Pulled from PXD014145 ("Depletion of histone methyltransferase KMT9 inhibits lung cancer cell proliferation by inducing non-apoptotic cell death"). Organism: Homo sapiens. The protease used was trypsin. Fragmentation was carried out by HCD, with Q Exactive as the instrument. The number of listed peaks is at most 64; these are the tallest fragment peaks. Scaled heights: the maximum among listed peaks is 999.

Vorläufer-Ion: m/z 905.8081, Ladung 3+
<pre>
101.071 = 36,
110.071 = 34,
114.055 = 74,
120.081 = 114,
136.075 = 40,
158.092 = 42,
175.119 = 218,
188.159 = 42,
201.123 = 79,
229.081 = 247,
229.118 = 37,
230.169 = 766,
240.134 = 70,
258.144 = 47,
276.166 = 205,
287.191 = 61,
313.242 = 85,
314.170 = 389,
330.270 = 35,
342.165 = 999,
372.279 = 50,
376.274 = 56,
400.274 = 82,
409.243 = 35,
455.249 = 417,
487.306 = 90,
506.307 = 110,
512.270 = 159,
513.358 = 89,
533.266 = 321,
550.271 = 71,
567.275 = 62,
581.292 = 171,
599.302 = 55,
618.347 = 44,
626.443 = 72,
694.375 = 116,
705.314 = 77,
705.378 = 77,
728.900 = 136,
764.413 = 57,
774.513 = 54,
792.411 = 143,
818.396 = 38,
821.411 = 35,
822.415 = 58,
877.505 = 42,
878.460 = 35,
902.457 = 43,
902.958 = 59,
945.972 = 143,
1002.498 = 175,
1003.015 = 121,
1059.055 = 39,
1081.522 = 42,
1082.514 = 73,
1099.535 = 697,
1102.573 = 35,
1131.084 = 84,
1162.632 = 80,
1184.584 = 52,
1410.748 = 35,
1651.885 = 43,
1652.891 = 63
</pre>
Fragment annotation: 175.119 y1 +R, 276.166 y2 +T, 533.266 y4 +QE, 705.314 y6 +GD, 818.396 y7 +L, 1099.535 y10 +PPS, 550.271 y10++, 728.900 y11++ +K[+229.1629], 902.457 y14++ +SME, 945.972 y15++ +S, 1059.055 y17++ +IL, 1102.573 y18++ +S, 1131.084 y19++ +G, 114.055 b1 +[+42.0106]-A, 229.081 b2 +D, 342.165 b3 +L, 455.249 b4 +L, 512.270 b5 +G, 599.302 b6 +S, 158.092 y1-NH3, 1081.522 y10-H2O, 1082.514 y10-NH3, 581.292 b6-H2O, 694.375 b7-H2O, 314.170 a3, 201.123 internal SI, 229.118 internal DL, 240.134 internal LGS-H2O, 258.144 internal LGS, 487.306 internal EK[+229.1629], 567.275 internal PPSLGD, 618.347 internal MEK[+229.1629], 705.378 internal SMEK[+229.1629], 101.071 imm Q, 230.169 cleaved tag, 902.958 y14++ isotope
Proposed peptide: [+42.0106]-ADLLGSILSSMEK[+229.1629]PPSLGDQETR [firm]
PTMs: acetylation on the N-terminus and a TMT 6/10/11-plex tag on K13
Calculated monoisotopic mass: 2714.4000 Da
Precursor error: +0.9 ppm
Explained intensity: 77%
Cleavages seen: 15 of 22
From protein: Sperm-associated antigen 7 (SPAG7, O75391)
Location: 2-24
Protein's organism: Homo sapiens
Measured neutral mass: 2714.402 Da
Order not fixed by the main ion series: S10-E12, P14-S16, G18-D19, Q20-E21
Probable second peptide in the scan: [+229.1629]-GLLLFVDEADAFLR, 2+, precursor 904.51. Ions: 400.274 b2, 506.307 y4, 513.358 b3, 626.443 b4, 821.411 y7